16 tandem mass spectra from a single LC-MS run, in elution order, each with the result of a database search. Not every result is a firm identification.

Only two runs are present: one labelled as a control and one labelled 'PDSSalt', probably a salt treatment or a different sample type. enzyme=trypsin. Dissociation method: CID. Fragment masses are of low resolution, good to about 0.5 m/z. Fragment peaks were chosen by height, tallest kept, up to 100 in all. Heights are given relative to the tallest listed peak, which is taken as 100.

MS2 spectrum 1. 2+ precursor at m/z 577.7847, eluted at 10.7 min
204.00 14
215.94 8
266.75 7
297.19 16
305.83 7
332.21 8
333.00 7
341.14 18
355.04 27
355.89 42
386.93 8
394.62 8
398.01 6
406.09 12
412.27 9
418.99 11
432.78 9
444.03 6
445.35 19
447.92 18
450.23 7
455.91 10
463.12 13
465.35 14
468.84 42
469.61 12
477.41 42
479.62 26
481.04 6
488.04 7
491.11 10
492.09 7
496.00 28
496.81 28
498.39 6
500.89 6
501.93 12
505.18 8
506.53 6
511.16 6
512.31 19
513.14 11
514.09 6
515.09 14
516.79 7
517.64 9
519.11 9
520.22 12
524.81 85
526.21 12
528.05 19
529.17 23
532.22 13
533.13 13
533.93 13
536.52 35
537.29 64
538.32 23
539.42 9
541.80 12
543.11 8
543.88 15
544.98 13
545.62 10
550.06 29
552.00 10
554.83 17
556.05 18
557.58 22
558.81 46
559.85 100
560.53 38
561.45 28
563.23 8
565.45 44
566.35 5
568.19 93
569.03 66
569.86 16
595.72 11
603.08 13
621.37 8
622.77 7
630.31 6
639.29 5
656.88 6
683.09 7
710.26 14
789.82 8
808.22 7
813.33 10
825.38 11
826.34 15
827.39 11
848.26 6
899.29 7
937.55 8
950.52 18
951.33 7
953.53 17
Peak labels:
- 204.00: y2
- 341.14: y3
- 511.16: y5
- 639.29: y6
- 710.26: y7
- 355.89: y7 2+
- 825.38: y8
- 953.53: y9
- 477.41: y9 2+
- 444.03: b4
- 515.09: b5
- 813.33: b8
- 950.52: b9
- 568.19: precursor-H2O 2+
- 951.33: b9 isotope
Ranked matches: {"AEQDAQIGHGK isolated at M+1": "almost certain, 99%"}
Backbone bonds with an ion: 7 of 10
Stretches of unproven order: A1-E2, I7-G8, G10-K11

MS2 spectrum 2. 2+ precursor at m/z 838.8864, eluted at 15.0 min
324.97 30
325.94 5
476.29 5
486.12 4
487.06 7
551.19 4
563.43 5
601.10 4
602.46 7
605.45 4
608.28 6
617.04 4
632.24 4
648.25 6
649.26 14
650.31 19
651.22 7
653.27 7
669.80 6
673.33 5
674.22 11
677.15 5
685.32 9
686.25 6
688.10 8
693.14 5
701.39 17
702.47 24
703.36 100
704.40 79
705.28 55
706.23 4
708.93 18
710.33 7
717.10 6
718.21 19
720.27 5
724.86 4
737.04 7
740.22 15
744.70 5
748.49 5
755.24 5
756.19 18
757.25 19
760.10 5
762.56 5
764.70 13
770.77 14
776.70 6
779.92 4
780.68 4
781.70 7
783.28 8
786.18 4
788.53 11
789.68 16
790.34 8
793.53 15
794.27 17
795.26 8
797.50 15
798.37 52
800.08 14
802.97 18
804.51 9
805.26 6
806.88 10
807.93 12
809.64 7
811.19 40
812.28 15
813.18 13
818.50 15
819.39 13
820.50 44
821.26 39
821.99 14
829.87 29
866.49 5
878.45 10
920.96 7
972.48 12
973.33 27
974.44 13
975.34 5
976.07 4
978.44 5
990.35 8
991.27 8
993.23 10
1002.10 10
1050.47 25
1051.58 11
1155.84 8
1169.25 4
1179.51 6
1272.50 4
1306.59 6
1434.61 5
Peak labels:
- 476.29: y4
- 563.43: y5
- 650.31: y6
- 878.45: y8
- 993.23: y9
- 1050.47: y10
- 1306.59: y12
- 1434.61: y13
- 798.37: b7
- 632.24: y6-H2O
- 608.28: b5-H2O
- 651.22: y6 isotope
- 1051.58: y10 isotope
Ranked matches: {"LQQQQGDNNSSATER isolated at M+1": "highly likely, 90%"}
Backbone bonds with an ion: 8 of 14
Stretches of unproven order: L1-Q2, A12-R15

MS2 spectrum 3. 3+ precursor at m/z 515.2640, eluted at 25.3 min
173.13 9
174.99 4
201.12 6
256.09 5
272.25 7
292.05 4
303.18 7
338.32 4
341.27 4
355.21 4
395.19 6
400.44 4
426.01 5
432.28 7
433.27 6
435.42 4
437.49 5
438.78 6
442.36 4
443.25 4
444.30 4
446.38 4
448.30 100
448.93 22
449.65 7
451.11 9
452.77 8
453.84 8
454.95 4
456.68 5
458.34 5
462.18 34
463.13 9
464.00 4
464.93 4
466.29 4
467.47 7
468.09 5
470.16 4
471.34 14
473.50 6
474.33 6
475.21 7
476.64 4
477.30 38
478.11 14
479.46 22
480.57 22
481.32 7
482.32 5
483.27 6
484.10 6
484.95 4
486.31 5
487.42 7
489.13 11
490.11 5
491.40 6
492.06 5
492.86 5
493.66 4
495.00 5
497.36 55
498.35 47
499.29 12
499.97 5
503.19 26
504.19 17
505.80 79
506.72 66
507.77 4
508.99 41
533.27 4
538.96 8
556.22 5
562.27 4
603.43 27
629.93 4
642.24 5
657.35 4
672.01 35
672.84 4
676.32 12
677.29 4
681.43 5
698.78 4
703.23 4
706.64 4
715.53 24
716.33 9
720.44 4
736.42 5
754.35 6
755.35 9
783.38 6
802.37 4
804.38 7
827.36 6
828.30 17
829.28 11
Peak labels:
- 303.18: y2
- 432.28: y3
- 676.32: y5
- 603.43: y10 2+
- 672.01: y11 2+
- 448.30: y11 3+
- 715.53: y12 2+
- 477.30: y12 3+
- 201.12: b2
- 754.35: b7
- 173.13: a2
- 508.99: precursor-H2O 3+
- 677.29: y5 isotope
Ranked matches: {"ISHESISLDEEKR isolated at M+1": "almost certain, 99%"}
Backbone bonds with an ion: 7 of 12
Stretches of unproven order: E4-S7, D9-E10, K12-R13

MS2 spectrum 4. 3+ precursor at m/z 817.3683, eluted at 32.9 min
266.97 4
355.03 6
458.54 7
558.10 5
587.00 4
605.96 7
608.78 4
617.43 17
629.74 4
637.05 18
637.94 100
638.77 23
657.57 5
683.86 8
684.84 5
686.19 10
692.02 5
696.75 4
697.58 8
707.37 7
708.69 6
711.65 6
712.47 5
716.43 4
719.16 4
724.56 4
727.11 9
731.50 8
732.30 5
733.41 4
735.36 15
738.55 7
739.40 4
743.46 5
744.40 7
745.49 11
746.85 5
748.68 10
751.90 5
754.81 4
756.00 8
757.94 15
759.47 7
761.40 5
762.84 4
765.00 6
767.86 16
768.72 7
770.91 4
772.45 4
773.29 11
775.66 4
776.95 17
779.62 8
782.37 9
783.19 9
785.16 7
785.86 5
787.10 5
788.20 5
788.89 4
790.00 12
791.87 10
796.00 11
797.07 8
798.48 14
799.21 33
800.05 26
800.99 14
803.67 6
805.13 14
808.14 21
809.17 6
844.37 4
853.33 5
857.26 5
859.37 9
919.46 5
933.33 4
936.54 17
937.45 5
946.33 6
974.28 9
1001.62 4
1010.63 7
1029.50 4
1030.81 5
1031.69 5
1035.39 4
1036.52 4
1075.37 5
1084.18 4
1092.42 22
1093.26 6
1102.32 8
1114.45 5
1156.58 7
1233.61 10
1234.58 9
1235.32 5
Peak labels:
- 707.37: y6
- 808.14: y7
- 936.54: y8
- 1233.61: y11
- 617.43: y11 2+
- 738.55: y13 2+
- 796.00: y14 2+
- 1010.63: y18 2+
- 1156.58: y20 2+
- 558.10: b5
- 744.40: b6
- 859.37: b7
- 974.28: b8
- 1102.32: b9
- 1092.42: y19 2+ or b19-H2O 2+
- 809.17: y7 isotope
- 937.45: y8 isotope
- 1234.58: y11 isotope
Ranked matches: {"HEYGAWDDKNPTVQTC(cam)NANTK isolated at M+1": "almost certain, 99%"}
Backbone bonds with an ion: 11 of 20
Stretches of unproven order: E2-Y3, G4-A5, P11-V13, C16-K21

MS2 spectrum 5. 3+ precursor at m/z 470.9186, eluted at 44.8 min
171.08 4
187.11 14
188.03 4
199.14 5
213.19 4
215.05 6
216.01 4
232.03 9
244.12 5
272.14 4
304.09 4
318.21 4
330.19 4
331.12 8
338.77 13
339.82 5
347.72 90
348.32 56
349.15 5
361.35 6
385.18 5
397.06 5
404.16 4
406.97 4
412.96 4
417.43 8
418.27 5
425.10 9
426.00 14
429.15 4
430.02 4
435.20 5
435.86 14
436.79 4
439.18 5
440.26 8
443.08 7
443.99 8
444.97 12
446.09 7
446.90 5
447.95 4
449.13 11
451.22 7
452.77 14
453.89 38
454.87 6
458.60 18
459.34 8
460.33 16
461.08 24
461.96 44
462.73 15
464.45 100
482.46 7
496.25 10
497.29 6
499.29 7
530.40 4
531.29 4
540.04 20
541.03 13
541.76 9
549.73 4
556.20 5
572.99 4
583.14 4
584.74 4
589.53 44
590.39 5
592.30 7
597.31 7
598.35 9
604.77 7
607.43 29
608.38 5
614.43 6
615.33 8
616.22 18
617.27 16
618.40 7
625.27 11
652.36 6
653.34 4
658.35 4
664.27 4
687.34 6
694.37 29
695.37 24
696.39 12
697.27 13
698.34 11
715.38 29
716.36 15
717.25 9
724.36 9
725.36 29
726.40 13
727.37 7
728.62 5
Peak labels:
- 425.10: y3
- 496.25: y4
- 597.31: y5
- 694.37: y6
- 347.72: y6 2+
- 426.00: y8 2+
- 540.04: y10 2+
- 589.53: y11 2+
- 232.03: b2
- 331.12: b3
- 616.22: b6
- 715.38: b7
- 464.45: precursor-H2O 3+
- 716.36: b7 isotope
Ranked matches: {"C(cam)AVDLGVPTAIHR isolated at M+2": "almost certain, 99%"}
Backbone bonds with an ion: 8 of 12
Stretches of unproven order: C1-A2, D4-L5, I11-R13

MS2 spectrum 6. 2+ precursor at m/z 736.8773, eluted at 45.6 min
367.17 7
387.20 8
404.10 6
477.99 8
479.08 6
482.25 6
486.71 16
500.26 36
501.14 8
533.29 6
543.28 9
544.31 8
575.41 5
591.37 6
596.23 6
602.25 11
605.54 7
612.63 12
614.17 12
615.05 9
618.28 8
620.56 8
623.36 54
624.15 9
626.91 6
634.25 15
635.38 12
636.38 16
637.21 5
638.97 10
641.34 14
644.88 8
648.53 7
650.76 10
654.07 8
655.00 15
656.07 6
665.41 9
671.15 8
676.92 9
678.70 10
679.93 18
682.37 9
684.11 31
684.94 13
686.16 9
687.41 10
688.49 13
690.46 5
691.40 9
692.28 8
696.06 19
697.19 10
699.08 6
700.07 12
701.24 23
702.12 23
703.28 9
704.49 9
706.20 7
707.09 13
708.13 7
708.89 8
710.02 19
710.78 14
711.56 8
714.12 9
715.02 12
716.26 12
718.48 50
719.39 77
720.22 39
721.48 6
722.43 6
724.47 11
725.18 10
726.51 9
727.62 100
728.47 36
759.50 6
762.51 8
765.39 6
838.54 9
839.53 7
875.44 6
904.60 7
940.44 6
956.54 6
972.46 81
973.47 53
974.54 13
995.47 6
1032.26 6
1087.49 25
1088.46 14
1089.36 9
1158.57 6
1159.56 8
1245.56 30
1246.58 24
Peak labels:
- 404.10: y3
- 533.29: y4
- 634.25: y5
- 875.44: y7
- 972.46: y8
- 486.71: y8 2+
- 1087.49: y9
- 1158.57: y10
- 1245.56: y11
- 623.36: y11 2+
- 679.93: y12 2+
- 500.26: b5
- 838.54: b8
- 387.20: y3-NH3
- 367.17: b4-H2O
- 482.25: b5-H2O
- 682.37: a7
- 727.62: precursor-H2O 2+
- 501.14: b5 isotope
- 973.47: y8 isotope
- 1088.46: y9 isotope
- 1246.58: y11 isotope
Ranked matches: {"ILSADPLQTEC(cam)PK isolated at M+1": "almost certain, 99%"}
Backbone bonds with an ion: 9 of 12
Stretches of unproven order: L7-Q8, C11-K13

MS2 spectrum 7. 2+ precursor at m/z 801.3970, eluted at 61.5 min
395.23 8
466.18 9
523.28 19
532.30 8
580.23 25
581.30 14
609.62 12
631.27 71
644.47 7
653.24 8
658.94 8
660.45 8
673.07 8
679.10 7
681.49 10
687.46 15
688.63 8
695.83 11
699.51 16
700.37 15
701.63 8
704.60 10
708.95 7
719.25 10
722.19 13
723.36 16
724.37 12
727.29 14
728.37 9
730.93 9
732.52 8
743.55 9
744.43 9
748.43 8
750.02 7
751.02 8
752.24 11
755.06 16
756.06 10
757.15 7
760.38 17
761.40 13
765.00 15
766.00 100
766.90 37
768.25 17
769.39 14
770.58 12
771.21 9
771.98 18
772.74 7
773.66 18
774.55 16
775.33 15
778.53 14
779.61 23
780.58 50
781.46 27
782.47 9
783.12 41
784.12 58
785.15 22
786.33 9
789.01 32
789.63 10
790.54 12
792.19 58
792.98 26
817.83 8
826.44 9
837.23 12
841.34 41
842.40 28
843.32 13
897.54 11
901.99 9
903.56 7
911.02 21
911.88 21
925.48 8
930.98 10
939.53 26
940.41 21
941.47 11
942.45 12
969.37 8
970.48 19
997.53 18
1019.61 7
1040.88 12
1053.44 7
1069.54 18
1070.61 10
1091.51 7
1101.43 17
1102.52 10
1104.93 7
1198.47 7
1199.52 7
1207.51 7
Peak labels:
- 395.23: y3
- 826.44: y7
- 1069.54: y9
- 1198.47: y10
- 532.30: b5
- 660.45: b6
- 942.45: b9-H2O
- 792.19: precursor-H2O 2+
- 1070.61: y9 isotope
Ranked matches: {"TTSLEQDANFVFTK isolated at M+1": "more likely than not, 70%"}

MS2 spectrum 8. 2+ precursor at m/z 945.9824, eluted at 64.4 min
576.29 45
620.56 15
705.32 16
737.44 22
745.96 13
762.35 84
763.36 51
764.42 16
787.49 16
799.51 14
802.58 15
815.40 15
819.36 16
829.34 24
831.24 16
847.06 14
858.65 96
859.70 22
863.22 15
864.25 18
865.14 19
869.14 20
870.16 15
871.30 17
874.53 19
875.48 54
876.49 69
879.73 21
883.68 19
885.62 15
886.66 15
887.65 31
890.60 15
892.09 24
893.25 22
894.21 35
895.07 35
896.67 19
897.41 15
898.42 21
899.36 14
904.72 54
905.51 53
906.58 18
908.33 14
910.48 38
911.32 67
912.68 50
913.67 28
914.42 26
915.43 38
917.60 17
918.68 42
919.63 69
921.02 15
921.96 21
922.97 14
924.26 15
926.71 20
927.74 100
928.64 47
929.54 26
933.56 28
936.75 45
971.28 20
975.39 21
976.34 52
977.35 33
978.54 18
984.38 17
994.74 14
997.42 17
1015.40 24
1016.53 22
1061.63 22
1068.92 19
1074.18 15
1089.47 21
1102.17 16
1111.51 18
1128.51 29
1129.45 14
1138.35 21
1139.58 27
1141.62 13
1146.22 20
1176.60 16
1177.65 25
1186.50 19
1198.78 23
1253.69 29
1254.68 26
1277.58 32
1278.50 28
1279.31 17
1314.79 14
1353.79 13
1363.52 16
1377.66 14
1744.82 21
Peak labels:
- 576.29: y5
- 705.32: y6
- 762.35: y7
- 875.48: y8
- 1061.63: y10
- 1176.60: y11
- 1277.58: y12
- 829.34: b8
- 1015.40: b10
- 1128.51: b11
- 898.42: b9-H2O
- 997.42: b10-H2O
- 936.75: precursor-H2O 2+
- 763.36: y7 isotope
- 899.36: b9-H2O isotope
- 1129.45: b11 isotope
- 1278.50: y12 isotope
Ranked matches: {"VLDADVTDSVIGEGC(cam)VIK isolated at M+1": "highly likely, 90%"}
Backbone bonds with an ion: 7 of 17
Stretches of unproven order: V1-V6, S9-V10, G14-K18

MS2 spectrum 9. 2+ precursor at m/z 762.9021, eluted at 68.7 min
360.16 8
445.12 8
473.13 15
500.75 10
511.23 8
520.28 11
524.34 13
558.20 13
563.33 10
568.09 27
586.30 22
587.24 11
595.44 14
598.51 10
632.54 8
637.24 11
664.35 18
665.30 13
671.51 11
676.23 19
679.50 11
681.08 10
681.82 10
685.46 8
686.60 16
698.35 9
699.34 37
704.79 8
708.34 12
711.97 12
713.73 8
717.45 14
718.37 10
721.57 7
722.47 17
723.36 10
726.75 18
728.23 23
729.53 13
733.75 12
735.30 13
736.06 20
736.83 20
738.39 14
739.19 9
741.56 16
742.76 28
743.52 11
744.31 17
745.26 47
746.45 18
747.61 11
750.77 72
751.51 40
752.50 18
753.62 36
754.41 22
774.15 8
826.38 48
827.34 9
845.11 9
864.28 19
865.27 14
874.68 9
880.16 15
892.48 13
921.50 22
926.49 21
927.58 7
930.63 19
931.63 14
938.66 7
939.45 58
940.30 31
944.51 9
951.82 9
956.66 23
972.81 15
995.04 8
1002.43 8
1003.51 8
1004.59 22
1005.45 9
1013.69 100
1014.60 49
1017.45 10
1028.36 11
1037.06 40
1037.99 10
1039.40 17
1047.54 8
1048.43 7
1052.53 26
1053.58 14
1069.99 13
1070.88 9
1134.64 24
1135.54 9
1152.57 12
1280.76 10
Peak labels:
- 511.23: y4
- 826.38: y7
- 939.45: y8
- 1052.53: y9
- 1280.76: y11
- 360.16: b3
- 473.13: b4
- 586.30: b5
- 699.34: b6
- 445.12: a4
- 753.62: precursor-H2O 2+
- 587.24: b5 isotope
- 827.34: y7 isotope
- 940.30: y8 isotope
- 1053.58: y9 isotope
Ranked matches: {"LMDIIIN(deam)SLYSNK": "more likely than not, 65%", "LMDIIINSLYSN(deam)K": "less likely, 25%"}
Localization is not certain.

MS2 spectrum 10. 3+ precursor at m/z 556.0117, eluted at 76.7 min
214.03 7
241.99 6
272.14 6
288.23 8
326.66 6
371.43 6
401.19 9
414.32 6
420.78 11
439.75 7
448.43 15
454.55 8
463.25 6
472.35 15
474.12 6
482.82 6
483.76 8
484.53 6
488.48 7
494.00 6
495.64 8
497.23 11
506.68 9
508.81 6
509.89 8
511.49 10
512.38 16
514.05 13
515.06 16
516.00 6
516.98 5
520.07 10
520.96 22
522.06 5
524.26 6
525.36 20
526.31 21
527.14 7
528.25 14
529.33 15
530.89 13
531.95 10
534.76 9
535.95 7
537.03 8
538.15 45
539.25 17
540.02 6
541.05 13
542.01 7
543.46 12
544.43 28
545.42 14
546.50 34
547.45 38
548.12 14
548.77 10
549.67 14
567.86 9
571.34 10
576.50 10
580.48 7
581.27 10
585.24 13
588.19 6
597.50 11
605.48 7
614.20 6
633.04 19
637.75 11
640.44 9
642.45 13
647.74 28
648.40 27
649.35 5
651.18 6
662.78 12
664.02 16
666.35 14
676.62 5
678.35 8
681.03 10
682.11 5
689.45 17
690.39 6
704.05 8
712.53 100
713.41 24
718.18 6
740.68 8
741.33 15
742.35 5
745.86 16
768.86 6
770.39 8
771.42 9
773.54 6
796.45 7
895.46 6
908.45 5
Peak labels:
- 288.23: y2
- 401.19: y3
- 472.35: y4
- 571.34: y5
- 642.45: y6
- 770.39: y7
- 796.45: b7
- 895.46: b8
- 448.43: b8 2+
- 512.38: b9 2+
- 547.45: b10 2+
- 597.50: b11 2+
- 633.04: b12 2+
- 689.45: b13 2+
- 745.86: b14 2+
- 666.35: b6-NH3
Ranked matches: {"VRLENALVQAVALLR isolated at M+1": "almost certain, 99%"}
Backbone bonds with an ion: 8 of 14
Stretches of unproven order: V1-L7

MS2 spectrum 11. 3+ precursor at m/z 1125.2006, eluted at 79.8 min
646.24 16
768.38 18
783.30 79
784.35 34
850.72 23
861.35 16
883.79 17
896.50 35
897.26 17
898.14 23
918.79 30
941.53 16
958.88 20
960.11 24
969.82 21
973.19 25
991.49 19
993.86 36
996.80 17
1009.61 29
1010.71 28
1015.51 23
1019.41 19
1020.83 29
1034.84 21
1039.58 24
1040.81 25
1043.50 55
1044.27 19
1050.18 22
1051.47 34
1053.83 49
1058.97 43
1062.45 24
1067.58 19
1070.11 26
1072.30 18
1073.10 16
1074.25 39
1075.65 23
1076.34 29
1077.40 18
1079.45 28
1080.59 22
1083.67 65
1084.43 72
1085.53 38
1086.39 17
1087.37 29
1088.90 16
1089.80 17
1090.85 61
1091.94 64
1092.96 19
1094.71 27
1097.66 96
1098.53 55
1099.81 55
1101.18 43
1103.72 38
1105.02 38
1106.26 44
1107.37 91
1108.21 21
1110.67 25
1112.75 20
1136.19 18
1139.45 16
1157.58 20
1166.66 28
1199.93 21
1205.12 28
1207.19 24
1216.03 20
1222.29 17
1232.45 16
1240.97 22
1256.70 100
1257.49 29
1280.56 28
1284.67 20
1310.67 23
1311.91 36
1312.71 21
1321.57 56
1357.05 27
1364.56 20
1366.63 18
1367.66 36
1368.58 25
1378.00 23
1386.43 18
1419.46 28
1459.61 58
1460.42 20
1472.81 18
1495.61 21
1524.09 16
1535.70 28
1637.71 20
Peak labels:
- 646.24: y5
- 783.30: y6
- 896.50: y7
- 1009.61: y8
- 993.86: y17 2+
- 1051.47: y18 2+
- 1087.37: y19 2+
- 1199.93: y21 2+
- 1256.70: y23 2+
- 1321.57: y24 2+
- 1378.00: y25 2+
- 1459.61: y26 2+
- 1053.83: y29 3+
- 861.35: b8
- 1103.72: b11
- 784.35: y6 isotope
Ranked matches: {"DVVAAYLEGGKPADEEGAEDAFELLHEVNER isolated at M+1": "highly likely, 95%"}
Backbone bonds with an ion: 14 of 30
Stretches of unproven order: D1-V2, V3-A5, E15-E23, E27-R31

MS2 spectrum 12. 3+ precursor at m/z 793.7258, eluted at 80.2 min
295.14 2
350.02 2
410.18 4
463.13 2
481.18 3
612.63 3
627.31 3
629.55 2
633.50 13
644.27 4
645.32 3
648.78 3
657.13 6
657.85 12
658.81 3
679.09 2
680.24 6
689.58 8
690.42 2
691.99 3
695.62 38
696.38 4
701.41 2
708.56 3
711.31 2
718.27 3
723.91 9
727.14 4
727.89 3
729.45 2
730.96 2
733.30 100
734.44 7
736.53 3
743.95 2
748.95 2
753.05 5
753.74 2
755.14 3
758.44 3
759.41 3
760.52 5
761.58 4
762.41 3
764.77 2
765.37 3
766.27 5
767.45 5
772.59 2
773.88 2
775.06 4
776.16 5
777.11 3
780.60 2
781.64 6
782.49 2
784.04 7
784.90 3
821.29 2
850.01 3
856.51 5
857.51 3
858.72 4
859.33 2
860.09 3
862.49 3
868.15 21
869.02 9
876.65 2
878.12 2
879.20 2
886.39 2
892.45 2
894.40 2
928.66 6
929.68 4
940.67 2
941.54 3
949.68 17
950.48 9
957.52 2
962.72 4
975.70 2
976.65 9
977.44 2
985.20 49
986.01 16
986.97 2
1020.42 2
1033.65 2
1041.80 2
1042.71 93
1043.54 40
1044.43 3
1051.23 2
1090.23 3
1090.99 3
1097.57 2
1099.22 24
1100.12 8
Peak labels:
- 410.18: y3
- 481.18: y4
- 644.27: y5
- 856.51: b10
- 868.15: b19 2+
- 949.68: b20 2+
- 985.20: b21 2+
- 1042.71: b22 2+
- 1099.22: b23 2+
- 857.51: b10 isotope
Ranked matches: {"LANDGSGIGAALLAASHSQYADIY isolated at M+1": "highly likely, 90%"}
Backbone bonds with an ion: 6 of 23
Stretches of unproven order: L1-A10, A11-Q19

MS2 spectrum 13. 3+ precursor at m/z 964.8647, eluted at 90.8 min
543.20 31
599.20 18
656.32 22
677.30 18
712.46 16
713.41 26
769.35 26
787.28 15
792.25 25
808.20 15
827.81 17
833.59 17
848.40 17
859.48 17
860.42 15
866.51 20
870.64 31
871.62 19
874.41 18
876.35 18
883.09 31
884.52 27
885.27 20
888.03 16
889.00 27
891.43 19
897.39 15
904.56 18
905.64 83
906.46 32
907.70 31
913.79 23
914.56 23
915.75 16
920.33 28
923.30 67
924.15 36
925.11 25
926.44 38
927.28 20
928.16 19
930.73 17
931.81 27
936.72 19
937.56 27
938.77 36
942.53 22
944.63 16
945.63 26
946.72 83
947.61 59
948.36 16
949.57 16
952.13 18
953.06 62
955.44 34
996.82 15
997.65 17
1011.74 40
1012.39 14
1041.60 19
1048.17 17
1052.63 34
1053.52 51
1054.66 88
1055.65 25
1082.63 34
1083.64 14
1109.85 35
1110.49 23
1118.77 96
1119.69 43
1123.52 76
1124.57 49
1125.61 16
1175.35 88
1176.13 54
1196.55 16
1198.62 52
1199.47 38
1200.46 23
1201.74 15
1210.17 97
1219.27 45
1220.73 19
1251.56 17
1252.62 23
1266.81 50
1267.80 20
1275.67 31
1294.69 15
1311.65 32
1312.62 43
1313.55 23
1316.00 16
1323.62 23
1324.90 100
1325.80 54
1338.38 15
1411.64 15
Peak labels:
- 870.64: y8
- 1082.63: y10
- 1054.66: y19 2+
- 926.44: y25 3+
- 905.64: b16 2+
- 1011.74: b18 2+
- 1275.67: b23 2+
- 1324.90: b24 2+
- 1201.74: y11-H2O
- 543.20: b5 or y5
- 656.32: b6 or y6
- 769.35: y7 or y14 2+
- 1118.77: y20 2+ or b20 2+
- 1175.35: y21 2+ or b21 2+
- 871.62: y8 isotope
- 1083.64: y10 isotope
Ranked matches: {"DLSNLIKPEDMVTSEHLVTLLSIVPK isolated at M+1": "more likely than not, 80%"}

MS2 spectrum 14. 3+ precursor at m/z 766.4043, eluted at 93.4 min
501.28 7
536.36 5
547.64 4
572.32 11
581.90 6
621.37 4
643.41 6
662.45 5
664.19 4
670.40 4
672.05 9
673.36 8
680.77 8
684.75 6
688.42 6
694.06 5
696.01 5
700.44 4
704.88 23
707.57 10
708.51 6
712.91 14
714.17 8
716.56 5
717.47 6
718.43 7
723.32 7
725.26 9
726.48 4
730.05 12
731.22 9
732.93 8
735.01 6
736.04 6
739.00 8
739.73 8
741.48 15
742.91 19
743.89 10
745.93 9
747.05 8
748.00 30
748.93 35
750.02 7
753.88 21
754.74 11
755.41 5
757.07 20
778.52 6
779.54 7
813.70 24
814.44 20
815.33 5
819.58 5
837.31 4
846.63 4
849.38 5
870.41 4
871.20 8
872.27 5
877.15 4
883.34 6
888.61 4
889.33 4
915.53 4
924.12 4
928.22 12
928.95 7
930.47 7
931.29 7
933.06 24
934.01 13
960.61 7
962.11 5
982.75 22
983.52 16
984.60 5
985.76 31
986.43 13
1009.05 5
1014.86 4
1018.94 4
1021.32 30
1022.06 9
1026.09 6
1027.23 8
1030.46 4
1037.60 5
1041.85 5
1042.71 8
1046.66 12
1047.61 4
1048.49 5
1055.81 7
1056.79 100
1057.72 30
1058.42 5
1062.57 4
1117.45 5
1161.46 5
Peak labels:
- 672.05: y12 2+
- 707.57: y13 2+
- 742.91: y14 2+
- 928.22: y18 2+
- 985.76: y19 2+
- 1021.32: y20 2+
- 1056.79: y21 2+
- 704.88: y21 3+
- 670.40: b7
- 741.48: b8
Ranked matches: {"ALAADDLAAAATAVHEFLAIDAR isolated at M+1": "almost certain, 99%"}
Backbone bonds with an ion: 9 of 22
Stretches of unproven order: A1-L2, D6-L7, T12-R23

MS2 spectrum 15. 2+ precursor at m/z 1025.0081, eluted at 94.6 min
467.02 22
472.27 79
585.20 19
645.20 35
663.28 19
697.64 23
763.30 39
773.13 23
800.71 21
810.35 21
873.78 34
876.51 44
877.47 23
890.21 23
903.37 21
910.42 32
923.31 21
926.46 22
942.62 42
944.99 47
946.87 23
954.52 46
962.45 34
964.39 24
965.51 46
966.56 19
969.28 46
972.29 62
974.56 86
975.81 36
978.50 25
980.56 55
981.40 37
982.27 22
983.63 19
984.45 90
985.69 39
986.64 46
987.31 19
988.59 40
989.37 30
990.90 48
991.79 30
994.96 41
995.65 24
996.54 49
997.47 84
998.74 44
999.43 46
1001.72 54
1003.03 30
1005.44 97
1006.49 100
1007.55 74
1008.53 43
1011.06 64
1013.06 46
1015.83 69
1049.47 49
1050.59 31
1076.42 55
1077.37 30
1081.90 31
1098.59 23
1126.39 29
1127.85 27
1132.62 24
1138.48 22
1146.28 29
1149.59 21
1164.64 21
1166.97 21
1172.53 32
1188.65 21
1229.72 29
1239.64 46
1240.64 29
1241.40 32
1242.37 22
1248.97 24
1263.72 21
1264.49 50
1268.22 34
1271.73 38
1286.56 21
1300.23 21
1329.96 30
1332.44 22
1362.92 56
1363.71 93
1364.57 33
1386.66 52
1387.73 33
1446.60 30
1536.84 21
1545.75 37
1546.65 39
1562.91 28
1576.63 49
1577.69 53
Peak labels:
- 472.27: y4
- 585.20: y5
- 1049.47: y9
- 1263.72: y11
- 1562.91: y14
- 999.43: b10
- 1576.63: b15
- 1015.83: precursor-H2O 2+
- 1050.59: y9 isotope
- 1577.69: b15 isotope
Ranked matches: {"EDGLASIVDVM(ox)TSELPVEK isolated at M+1": "about even, 55%"}

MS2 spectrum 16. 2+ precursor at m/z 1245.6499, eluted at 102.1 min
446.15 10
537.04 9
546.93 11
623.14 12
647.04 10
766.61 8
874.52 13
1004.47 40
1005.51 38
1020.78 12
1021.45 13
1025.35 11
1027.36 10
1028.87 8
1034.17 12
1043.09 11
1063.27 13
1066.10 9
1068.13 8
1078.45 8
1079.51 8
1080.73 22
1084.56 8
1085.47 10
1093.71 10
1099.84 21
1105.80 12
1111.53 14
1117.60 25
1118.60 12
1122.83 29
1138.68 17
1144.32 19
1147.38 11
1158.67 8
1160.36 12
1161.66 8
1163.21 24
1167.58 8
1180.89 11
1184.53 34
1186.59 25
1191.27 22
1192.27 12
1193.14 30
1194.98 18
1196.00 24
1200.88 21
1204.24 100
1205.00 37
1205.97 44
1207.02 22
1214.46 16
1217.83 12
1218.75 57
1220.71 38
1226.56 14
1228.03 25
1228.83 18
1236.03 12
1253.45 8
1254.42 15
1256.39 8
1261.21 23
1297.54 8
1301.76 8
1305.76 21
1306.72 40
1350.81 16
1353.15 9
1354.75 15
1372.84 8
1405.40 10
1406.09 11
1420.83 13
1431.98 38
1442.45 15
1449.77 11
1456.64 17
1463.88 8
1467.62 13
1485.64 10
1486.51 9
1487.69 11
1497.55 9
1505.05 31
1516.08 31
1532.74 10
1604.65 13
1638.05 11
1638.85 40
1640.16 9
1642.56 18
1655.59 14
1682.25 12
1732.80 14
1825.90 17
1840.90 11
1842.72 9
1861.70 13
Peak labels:
- 1004.47: y9
- 1117.60: y10
- 1305.76: y12
- 1732.80: y15
- 1184.53: b11
- 1485.64: b14
- 1167.58: b11-NH3
- 1467.62: b14-H2O
- 1825.90: b17-NH3
- 1186.59: y11-H2O or y22-H2O 2+
- 1236.03: precursor-H2O 2+
- 1118.60: y10 isotope
- 1486.51: b14 isotope
Ranked matches: {"VGAEASLEQWITSLPFITVGENK isolated at M+1": "highly likely, 90%"}
Backbone bonds with an ion: 4 of 22
Stretches of unproven order: V1-E8, Q9-I11, T12-S13, P15-K23